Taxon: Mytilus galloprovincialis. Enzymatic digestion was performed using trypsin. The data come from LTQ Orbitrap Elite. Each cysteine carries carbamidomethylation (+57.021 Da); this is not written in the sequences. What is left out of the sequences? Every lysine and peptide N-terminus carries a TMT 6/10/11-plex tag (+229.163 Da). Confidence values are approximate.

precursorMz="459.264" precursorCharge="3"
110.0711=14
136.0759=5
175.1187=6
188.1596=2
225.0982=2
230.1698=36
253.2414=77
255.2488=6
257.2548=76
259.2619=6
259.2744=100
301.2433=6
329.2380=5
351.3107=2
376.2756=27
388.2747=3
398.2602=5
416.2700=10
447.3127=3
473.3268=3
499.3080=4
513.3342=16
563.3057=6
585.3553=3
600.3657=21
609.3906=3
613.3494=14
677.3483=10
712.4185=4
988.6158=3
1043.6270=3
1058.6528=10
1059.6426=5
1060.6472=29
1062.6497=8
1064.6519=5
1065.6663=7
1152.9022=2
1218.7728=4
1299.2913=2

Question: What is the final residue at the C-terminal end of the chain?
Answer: The residue is lysine (K).

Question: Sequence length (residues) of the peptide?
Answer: The peptide has 8 residues.

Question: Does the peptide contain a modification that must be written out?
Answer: Yes, this peptide carries oxidation on M3.

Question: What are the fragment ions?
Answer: 376.28 = y1, 513.33 = y2, 600.37 = y3, 329.24 = b1, 416.27 = b2, 563.31 = b3, 677.35 = b4, 398.26 = b2-18, 499.31 = b3-64, 613.35 = b4-64, 712.42 = b5-64, 301.24 = a1, 388.27 = a2, 110.07 = Imm-H, 230.17 = tag ion

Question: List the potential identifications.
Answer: VSM(+15.99)NVSHK
Confidence: 0.99